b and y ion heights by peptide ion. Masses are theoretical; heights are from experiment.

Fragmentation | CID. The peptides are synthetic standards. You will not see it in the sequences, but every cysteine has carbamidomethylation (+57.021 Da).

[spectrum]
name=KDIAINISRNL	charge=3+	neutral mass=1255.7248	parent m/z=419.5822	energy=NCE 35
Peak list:
(132.1019, 32) y1, (214.6288, 1) b4++,
(244.1292, 1) b2, (245.1426, 6) y4++,
(246.1448, 3) y2, (271.1708, 8) b5++,
(301.6847, 15) y5++, (328.1923, 21) b6++,
(357.2133, 6) b3, (358.7061, 38) y6++,
(384.7343, 76) b7++, (402.2459, 40) y3,
(428.2504, 20) b4, (450.7667, 1) y8++,
(489.2780, 100) y4, (506.3009, 5) b9++,
(507.3087, 1) y9++, (541.3344, 26) b5,
(563.3224, 39) b10++, (564.8222, 18) y10++,
(602.3621, 23) y5, (655.3774, 49) b6,
(716.4050, 4) y6, (768.4614, 4) b7

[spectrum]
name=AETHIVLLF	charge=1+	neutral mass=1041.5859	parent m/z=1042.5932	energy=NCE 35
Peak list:
(302.1347, 1) b3, (439.1936, 3) b4,
(491.3228, 1) y4, (552.2776, 15) b5,
(604.4069, 1) y5, (651.3461, 23) b6,
(741.4658, 1) y6, (764.4301, 44) b7,
(842.5134, 4) y7, (877.5142, 100) b8,
(971.5560, 1) y8

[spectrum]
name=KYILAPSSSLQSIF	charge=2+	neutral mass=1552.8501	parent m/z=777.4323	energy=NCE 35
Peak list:
(279.1703, 1) y2, (292.1656, 1) b2,
(366.2024, 1) y3, (387.2314, 2) b7++,
(405.2496, 5) b3, (474.2635, 1) b9++,
(494.2609, 1) y4, (518.3337, 21) b4,
(530.8055, 1) b10++, (589.3708, 100) b5,
(594.8348, 2) b11++, (607.3450, 1) y5,
(638.3508, 15) b12++, (694.3770, 1) y6,
(694.8928, 30) b13++, (773.4556, 1) b7,
(860.4876, 3) b8, (868.4411, 1) y8,
(947.5197, 3) b9, (965.4938, 67) y9,
(1036.5310, 19) y10, (1060.6038, 6) b10,
(1149.6150, 7) y11, (1188.6624, 11) b11,
(1262.6991, 2) y12, (1275.6943, 6) b12,
(1388.7784, 1) b13